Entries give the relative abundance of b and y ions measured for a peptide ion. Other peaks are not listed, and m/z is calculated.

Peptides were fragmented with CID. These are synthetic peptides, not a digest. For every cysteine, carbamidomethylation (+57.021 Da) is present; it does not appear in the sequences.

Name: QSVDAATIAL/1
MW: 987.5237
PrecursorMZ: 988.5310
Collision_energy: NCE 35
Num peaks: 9
430.193 5 b4
501.230 3 b5
559.345 3 y6
572.267 10 b6
673.315 11 b7
674.372 3 y7
773.440 3 y8
786.399 100 b8
857.436 57 b9

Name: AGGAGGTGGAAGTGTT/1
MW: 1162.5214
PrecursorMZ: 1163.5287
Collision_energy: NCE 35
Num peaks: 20
436.204 7 y5
472.215 7 b7
507.241 12 y6
529.237 2 b8
578.278 5 y7
586.258 5 b9
635.299 17 y8
657.295 29 b10
692.321 93 y9
728.332 48 b11
785.354 14 b12
793.369 21 y10
850.390 93 y11
886.401 36 b13
907.412 100 y12
943.423 17 b14
978.449 19 y13
1035.470 71 y14
1044.470 55 b15
1092.492 7 y15

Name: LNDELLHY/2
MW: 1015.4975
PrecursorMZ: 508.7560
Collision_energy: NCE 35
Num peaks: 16
182.081 8 y1
228.134 31 b2
319.140 33 y2
343.161 13 b3
395.193 1 y6^2
418.219 15 b7^2
432.224 34 y3
452.214 5 y7^2
472.204 11 b4
545.308 35 y4
585.288 7 b5
674.351 22 y5
698.372 7 b6
789.378 100 y6
835.431 12 b7
903.421 20 y7

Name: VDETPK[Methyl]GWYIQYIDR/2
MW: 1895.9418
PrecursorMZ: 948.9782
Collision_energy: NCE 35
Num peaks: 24
403.230 1 y3
566.293 4 y4
666.335 1 b11^2
678.359 8 y10^2
694.352 4 y5
726.885 50 y11^2
741.378 2 b7
747.867 1 b12^2
777.409 23 y12^2
807.436 7 y6
841.930 100 y13^2
899.444 8 y14^2
927.457 25 b8
970.499 11 y7
1090.520 3 b9
1156.579 10 y8
1203.604 4 b10
1213.600 33 y9
1331.663 4 b11
1355.711 4 y10
1452.763 14 y11
1494.726 1 b12
1607.810 2 b13
1722.837 13 b14

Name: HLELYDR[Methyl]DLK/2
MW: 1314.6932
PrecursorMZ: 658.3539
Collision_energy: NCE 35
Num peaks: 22
251.150 47 b2
260.197 34 y2
328.674 2 b5^2
375.224 3 y3
380.193 9 b3
412.219 1 y6^2
468.761 2 y7^2
471.246 2 b7^2
493.277 13 b4
528.759 39 b8^2
533.282 2 y8^2
545.341 52 y4
585.301 56 b9^2
589.824 31 y9^2
771.367 44 b6
823.431 25 y6
936.515 37 y7
941.484 2 b7
1056.511 100 b8
1065.557 80 y8
1169.595 13 b9
1178.642 15 y9

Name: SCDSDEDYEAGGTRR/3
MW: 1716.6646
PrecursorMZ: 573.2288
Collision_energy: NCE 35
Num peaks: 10
248.070 7 b2
363.097 2 b3
455.230 4 y8^2
512.744 3 y9^2
546.311 1 y5
565.156 6 b5
577.265 1 y10^2
634.779 6 y11^2
678.295 20 y12^2
735.808 100 y13^2

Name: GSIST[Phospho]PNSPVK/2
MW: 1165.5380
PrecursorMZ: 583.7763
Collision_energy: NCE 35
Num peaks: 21
246.181 3 y2
258.145 8 b3
272.658 2 y5^2
321.184 3 y6^2
343.234 25 y3
345.177 14 b4
411.691 7 y7^2
430.266 14 y4
455.208 19 y8^2
511.750 53 y9^2
526.191 100 b5
544.309 16 y5
555.266 23 y10^2
623.244 4 b6
641.362 66 y6
737.287 7 b7
822.376 23 y7
824.319 7 b8
909.408 80 y8
1020.440 11 b10
1022.492 1 y9

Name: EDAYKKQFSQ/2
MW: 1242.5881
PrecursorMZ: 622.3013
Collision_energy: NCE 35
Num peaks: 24
234.108 14 y2
245.077 6 b2
316.114 11 b3
368.187 2 b6^2
381.177 9 y3
383.216 11 y6^2
432.217 2 b7^2
464.748 13 y7^2
479.177 7 b4
500.267 100 y8^2
505.751 5 b8^2
509.235 7 y4
549.267 70 b9^2
557.780 62 y9^2
607.272 9 b5
637.330 32 y5
735.367 10 b6
765.425 39 y6
863.426 8 b7
928.489 14 y7
999.526 7 y8
1010.494 12 b8
1097.526 31 b9
1114.553 1 y9

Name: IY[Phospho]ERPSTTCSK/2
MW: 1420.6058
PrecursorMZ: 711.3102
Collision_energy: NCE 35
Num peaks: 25
234.145 13 y2
342.155 5 y6^2
357.121 27 b2
390.681 3 y7^2
394.175 17 y3
413.678 4 b6^2
468.732 9 y8^2
486.164 21 b3
495.223 29 y4
533.253 21 y9^2
594.741 19 b9^2
596.271 34 y5
638.257 47 b10^2
642.265 100 b4
654.768 81 y10^2
683.303 24 y6
739.317 5 b5
780.356 72 y7
927.397 7 b7
936.457 52 y8
1028.445 11 b8
1065.499 23 y9
1188.475 8 b9
1275.508 12 b10
1308.529 6 y10